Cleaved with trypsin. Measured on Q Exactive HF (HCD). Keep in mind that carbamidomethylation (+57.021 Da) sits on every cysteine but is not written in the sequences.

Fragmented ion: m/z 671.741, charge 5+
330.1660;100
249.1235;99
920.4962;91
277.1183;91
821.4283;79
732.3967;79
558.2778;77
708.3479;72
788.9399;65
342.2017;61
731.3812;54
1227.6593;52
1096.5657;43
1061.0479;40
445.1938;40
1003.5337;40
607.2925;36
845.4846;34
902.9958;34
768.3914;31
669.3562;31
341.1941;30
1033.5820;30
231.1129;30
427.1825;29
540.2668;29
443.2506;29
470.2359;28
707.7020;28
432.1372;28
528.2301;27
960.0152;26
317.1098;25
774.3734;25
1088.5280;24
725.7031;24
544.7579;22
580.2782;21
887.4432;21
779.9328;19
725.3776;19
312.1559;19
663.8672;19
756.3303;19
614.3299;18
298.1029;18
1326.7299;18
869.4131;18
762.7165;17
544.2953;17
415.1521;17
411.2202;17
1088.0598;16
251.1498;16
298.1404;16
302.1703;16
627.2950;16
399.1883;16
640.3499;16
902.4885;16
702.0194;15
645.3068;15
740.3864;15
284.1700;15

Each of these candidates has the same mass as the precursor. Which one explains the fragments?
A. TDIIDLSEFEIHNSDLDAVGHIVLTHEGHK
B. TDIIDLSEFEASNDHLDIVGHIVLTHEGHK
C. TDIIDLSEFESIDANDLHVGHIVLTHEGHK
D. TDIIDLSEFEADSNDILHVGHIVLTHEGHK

Candidate D, TDIIDLSEFEADSNDILHVGHIVLTHEGHK.

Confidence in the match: confident
Interpreted peaks: [(284.1700, "y2"), (341.1941, "y3"), (470.2359, "y4"), (607.2925, "y5"), (708.3479, "y6"), (821.4283, "y7"), (411.2202, "y7(2+)"), (920.4962, "y8"), (1033.5820, "y9"), (1227.6593, "y11"), (614.3299, "y11(2+)"), (1326.7299, "y12"), (663.8672, "y12(2+)"), (732.3967, "y13(2+)"), (788.9399, "y14(2+)"), (845.4846, "y15(2+)"), (902.9958, "y16(2+)"), (960.0152, "y17(2+)"), (640.3499, "y17(3+)"), (1003.5337, "y18(2+)"), (669.3562, "y18(3+)"), (1061.0479, "y19(2+)"), (707.7020, "y19(3+)"), (1096.5657, "y20(2+)"), (731.3812, "y20(3+)"), (330.1660, "b3"), (443.2506, "b4"), (558.2778, "b5"), (887.4432, "b8"), (902.4885, "y8-H2O"), (779.9328, "y14-H2O(2+)"), (1088.0598, "y20-NH3(2+)"), (312.1559, "b3-H2O"), (540.2668, "b5-H2O"), (740.3864, "b7-H2O"), (302.1703, "a3"), (249.1235, "int(EF-CO)"), (251.1498, "int(LH)"), (277.1183, "int(EF)"), (317.1098, "int(DSN)"), (342.2017, "int(DII)"), (432.1372, "int(DSND)"), (445.1938, "int(DLSE)")]